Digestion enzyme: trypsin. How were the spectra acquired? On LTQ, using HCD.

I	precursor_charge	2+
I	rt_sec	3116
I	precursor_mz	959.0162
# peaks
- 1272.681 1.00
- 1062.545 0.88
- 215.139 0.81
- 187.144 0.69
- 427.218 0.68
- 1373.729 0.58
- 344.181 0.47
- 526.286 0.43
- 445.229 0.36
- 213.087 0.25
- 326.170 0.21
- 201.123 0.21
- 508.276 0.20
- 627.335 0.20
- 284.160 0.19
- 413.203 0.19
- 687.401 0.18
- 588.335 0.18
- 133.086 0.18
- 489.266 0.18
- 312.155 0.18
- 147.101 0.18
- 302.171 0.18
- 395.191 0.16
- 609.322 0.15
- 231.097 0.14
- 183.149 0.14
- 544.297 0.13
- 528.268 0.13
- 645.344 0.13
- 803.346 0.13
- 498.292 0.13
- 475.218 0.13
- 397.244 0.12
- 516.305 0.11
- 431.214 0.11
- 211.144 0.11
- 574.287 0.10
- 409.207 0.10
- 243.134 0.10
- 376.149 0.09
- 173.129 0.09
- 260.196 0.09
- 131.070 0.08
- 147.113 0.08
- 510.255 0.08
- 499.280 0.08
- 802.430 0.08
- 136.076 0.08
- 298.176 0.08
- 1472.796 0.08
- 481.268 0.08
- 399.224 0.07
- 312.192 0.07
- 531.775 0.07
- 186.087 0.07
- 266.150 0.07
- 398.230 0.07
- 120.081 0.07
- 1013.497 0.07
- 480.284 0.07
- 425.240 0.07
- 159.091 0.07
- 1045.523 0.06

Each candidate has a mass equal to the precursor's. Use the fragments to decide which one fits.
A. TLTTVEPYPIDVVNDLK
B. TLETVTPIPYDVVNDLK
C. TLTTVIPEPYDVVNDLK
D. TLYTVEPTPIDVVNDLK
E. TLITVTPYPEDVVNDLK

Candidate B. Matches among the b and y ions: 10 for A, 16 for B, 10 for C, 7 for D and 7 for E.

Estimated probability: 0.99
Explained peaks: y11 (1272.68); y9 (1062.55); b2 (215.14); a2 (187.14); b4-H2O (427.22); y12 (1373.73); b3 (344.18); b5-H2O (526.29); b4 (445.23); int(ET-H2O) (213.09); b3-H2O (326.17); int(TV) (201.12); b6-H2O (627.34); int(TVT-H2O) (284.16); y6 (687.40); y5 (588.34); y4 (489.27); int(TVT) (302.17); int(ET) (231.10); int(PI-CO) (183.15); b5 (544.30); b6 (645.34); int(PYDV) (475.22); a5 (516.31); int(ETVT) (431.21); int(PI) (211.14); int(PYDVV) (574.29); int(LE) (243.13); int(PYD) (376.15); int(TV-CO) (173.13); y2 (260.20); y1 (147.11); y7 (802.43); immonium Y (136.08); int(VTP) (298.18); y13 (1472.80); int(TVTP) (399.22); int(TPI) (312.19); y9++ (531.78); y9-NH3 (1045.52)